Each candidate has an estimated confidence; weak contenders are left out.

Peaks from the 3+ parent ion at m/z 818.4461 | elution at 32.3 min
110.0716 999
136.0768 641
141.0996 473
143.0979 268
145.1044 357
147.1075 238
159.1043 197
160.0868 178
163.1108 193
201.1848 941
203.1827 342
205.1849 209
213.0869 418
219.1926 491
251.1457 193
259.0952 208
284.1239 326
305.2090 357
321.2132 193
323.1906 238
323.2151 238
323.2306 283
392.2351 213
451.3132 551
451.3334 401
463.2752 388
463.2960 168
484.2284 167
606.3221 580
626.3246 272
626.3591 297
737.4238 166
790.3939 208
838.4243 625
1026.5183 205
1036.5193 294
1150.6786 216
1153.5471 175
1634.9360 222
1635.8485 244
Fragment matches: 451.3132 (y1 +K(+304.21)), 606.3221 (b2 +(+304.21)-WD), 790.3939 (b4 +PS), 1036.5193 (b6-H2O), 463.2960 (a1), 110.0716 (immonium H), 136.0768 (immonium Y)
Proposed peptide: (+304.21)-WDPSYTHIGIDVNSIK(+304.21), probability 50%; alternatively anything else, probability 50%
Precursor neutral mass: 2452.316 Da

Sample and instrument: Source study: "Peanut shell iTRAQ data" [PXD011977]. Biological source: Arachis hypogaea. Experimental condition: run type: fraction series; material: shell; extract: high-pH reversed-phase peptide fraction; itraq channels: mixed treatment conditions. Protease for the digest: trypsin. These spectra were measured on TripleTOF 5600.